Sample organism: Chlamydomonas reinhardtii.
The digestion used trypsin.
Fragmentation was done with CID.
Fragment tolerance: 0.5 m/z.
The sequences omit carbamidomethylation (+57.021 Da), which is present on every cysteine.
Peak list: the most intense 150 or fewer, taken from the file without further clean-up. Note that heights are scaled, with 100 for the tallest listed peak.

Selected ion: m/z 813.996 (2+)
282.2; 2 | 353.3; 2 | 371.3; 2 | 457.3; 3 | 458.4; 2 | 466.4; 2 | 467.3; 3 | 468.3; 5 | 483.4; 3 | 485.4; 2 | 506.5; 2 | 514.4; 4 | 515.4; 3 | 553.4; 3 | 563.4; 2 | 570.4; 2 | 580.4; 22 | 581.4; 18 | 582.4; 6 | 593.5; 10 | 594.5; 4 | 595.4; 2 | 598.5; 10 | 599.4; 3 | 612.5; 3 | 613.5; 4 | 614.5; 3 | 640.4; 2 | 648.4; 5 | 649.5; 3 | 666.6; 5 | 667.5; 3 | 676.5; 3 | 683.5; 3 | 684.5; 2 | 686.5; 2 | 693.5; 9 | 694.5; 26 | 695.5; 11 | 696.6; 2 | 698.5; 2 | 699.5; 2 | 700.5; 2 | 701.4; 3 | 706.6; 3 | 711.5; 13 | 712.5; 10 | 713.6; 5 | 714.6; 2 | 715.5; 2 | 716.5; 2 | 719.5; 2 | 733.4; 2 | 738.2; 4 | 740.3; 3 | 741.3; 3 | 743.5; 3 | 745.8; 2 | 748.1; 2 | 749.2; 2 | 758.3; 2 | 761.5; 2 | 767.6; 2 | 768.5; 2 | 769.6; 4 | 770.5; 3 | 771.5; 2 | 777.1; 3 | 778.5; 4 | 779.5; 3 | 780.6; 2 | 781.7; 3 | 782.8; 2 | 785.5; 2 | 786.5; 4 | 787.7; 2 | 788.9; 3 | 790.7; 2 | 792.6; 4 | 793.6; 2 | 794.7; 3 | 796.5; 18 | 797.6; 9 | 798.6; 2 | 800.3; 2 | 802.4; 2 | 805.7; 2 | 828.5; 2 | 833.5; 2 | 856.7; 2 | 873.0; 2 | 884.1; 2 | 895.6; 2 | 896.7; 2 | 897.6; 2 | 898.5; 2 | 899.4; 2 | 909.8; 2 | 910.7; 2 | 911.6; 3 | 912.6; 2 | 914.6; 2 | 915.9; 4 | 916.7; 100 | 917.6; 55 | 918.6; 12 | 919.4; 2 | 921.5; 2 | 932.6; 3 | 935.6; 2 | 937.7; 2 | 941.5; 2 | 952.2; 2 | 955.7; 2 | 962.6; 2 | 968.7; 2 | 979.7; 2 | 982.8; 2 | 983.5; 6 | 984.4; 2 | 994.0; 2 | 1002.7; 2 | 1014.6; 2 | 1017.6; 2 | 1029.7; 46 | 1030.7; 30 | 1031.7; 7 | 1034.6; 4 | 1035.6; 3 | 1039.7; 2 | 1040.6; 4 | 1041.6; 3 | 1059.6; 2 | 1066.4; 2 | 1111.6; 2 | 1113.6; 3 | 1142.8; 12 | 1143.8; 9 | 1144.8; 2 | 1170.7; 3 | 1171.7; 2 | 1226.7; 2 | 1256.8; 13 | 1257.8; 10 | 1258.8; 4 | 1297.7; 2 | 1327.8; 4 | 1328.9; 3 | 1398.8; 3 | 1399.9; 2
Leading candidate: EVAANLLPLISFVLK (0.99)
Formula: C78H131N17O20
Theoretical neutral mass: 1625.9756 Da
Explained intensity: 54%
Cleavages seen: 8 of 14
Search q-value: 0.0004
Observed mass: 1625.977 Da
Order taken from the database: E1-A3, P8-L9, F12-K15
Labelled peaks: 916.7 y8+, 917.6 y8+ M+1, 1029.7 y9+, 1030.7 y9+ M+1, 694.5 b7-NH3+, 580.4 b6-H2O+, 711.5 b7+, 1256.8 y11+, 1142.8 y10+, 695.5 b7-NH3+ M+1, 593.5 y5+, 598.5 b6+, 1257.8 y11+ M+1, 1143.8 y10+ M+1, 693.5 b7-H2O+, 468.3 b5-NH3+, 594.5 y5+ M+1, 1034.6 b10+, 1327.8 y12+, 683.5 a7+, 599.4 b6+ M+1, 1328.9 y12+ M+1, 457.3 a5+, 1035.6 b10+ M+1, 467.3 b5-H2O+, 706.6 y6+, 506.5 y4+, 1017.6 b10-NH3+